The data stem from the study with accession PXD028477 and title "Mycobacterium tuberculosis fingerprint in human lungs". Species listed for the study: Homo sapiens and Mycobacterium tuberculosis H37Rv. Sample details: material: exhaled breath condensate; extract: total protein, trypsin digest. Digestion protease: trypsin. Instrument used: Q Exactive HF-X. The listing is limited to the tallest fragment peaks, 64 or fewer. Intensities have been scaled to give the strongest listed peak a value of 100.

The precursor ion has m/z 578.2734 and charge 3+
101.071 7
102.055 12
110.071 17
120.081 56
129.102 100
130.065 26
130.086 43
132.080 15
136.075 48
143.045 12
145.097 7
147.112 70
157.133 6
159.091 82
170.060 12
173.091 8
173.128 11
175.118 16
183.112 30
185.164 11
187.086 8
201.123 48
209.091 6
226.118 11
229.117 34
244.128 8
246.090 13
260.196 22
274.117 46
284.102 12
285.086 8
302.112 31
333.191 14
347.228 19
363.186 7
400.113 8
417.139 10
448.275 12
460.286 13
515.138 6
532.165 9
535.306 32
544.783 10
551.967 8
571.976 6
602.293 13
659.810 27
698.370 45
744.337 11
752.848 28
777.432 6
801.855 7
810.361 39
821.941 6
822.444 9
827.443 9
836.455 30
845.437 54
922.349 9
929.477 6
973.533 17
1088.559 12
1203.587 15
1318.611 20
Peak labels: {"147.112": "y(1) +K", "260.196": "y(2) +L", "347.228": "y(3) +S", "448.275": "y(4) +T", "535.306": "y(5) +S", "698.370": "y(6) +Y", "845.437": "y(7) +F", "973.533": "y(8) +K", "1088.559": "y(9) +D", "544.783": "y(9)(2+)", "1203.587": "y(10) +D", "602.293": "y(10)(2+)", "1318.611": "y(11) +D", "659.810": "y(11)(2+)", "752.848": "y(12)(2+) +W", "810.361": "y(13)(2+) +D", "229.117": "b(2) +ID", "129.102": "y(1)-H2O", "130.086": "y(1)-NH3", "744.337": "y(12)-NH3(2+)", "801.855": "y(13)-NH3(2+)", "201.123": "a(2)", "244.128": "int DK", "274.117": "int DW-CO", "302.112": "int DW", "417.139": "int DWD", "532.165": "int DWDD", "120.081": "F immonium", "136.075": "Y immonium", "159.091": "W immonium"}
Best candidate: IDWDDDKFYSTSLK (confidence 99%)
Molecular formula: C79H113N17O27
Calculated mass: 1731.7992 Da
Explained intensity: 72%
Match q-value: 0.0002
Protein match: Immunoglobulin heavy variable 2-70D (IGHV2-70D, A0A0C4DH43)
Precursor neutral mass: 1731.798 Da